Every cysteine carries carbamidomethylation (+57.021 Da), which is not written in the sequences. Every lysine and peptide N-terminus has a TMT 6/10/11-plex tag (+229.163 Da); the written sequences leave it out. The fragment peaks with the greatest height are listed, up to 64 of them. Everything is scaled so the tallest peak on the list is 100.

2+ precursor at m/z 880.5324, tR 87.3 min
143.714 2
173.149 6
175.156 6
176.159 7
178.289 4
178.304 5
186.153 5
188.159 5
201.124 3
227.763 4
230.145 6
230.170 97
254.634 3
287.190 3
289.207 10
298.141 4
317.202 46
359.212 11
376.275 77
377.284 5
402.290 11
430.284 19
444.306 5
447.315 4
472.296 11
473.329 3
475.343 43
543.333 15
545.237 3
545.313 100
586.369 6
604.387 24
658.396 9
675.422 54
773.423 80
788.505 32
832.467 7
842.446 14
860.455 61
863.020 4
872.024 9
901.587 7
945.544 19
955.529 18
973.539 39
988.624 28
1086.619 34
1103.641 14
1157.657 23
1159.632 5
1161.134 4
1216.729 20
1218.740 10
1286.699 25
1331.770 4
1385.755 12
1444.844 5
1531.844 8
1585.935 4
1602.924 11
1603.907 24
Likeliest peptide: SLNLDSIIAEVK
Confidence in the match: very strong
Theoretical neutral mass: 1759.0497 Da
Share of listed intensity explained: 51%
Cleavages seen: 11 of 11
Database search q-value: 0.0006
Source protein: Keratin 90 (Krt90, E9Q1Z0)
Location: 305-316
Fragment matches:
m/z 201.124: internal-SI
m/z 230.170: cleaved tag
m/z 289.207: a1
m/z 317.202: b1
m/z 376.275: y1
m/z 402.290: a2
m/z 430.284: b2
m/z 475.343: y2
m/z 586.369: y3-H2O
m/z 604.387: y3
m/z 658.396: y4-NH3
m/z 675.422: y4
m/z 788.505: y5
m/z 842.446: b6-NH3
m/z 872.024: parent-NH3²⁺
m/z 901.587: y6
m/z 955.529: b7-NH3
m/z 988.624: y7
m/z 1086.619: y8-NH3
m/z 1103.641: y8
m/z 1216.729: y9

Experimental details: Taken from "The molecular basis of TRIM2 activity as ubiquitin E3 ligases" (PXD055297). Organisms in this study: Homo sapiens and Mus musculus. Sample details: method: TMT isobaric labelling, high pH reversed-phase fractionation, nanoLC-MS/MS DDA; fraction: fraction 3. Digestion of the proteins employed trypsin. Frag. method: HCD.